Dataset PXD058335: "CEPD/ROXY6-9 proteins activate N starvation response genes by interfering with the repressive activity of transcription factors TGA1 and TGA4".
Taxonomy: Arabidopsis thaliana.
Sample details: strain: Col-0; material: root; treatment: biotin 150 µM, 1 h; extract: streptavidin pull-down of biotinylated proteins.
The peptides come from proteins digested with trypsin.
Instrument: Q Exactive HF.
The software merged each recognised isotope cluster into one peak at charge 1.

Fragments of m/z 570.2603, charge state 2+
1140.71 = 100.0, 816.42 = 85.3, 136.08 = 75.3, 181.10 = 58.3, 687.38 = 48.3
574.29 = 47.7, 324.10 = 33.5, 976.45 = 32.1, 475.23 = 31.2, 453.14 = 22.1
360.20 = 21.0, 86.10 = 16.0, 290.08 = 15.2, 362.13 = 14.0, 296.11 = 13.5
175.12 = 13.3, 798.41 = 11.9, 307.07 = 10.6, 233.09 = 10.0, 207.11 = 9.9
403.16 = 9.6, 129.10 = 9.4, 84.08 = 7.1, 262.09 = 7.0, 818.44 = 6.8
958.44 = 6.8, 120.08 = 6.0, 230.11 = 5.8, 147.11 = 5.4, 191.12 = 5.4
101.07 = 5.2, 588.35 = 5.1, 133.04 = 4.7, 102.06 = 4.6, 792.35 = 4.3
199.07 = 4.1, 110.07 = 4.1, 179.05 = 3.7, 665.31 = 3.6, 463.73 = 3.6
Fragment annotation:
immonium L/I: 86.10
immonium E: 102.06
immonium C(cam): 133.04
immonium Y: 136.08
y1: 175.12
internal-C(cam)E-CO: 262.09
internal-C(cam)E: 290.08
a2: 296.11
b2: 324.10
y3: 360.20
internal-C(cam)EL: 403.16
b3: 453.14
y4: 475.23
y5: 574.29
y6: 687.38
y7-H2O: 798.41
y7: 816.42
y8-H2O: 958.44
y8: 976.45
Candidates, best first: {"YC(cam)ELVDNAR": "99%"}
PTMs: carbamidomethylation on C2; Theoretical neutral mass: 1138.5077 Da; Share of listed intensity explained: 64%; Bond coverage: 7 of 8; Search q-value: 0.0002; Stretches of unproven order: N7-A8